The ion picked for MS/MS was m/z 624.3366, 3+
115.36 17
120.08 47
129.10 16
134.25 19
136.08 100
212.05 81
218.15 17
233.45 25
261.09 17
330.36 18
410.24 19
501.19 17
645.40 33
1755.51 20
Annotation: 218.15 -> y2 +AK; 645.40 -> y7; 261.09 -> b2 +ME; 129.10 -> y1-18
Top hit: MEQPIGVIDSGVGGLTVAK, 60%
Precursor neutral mass: 1869.988 Da

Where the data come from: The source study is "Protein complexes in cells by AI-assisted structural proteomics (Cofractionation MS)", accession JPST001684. Species: Bacillus subtilis subsp. subtilis str. 168. The sample: strain: 168. Cleavage enzyme: trypsin. Instrument: Q Exactive.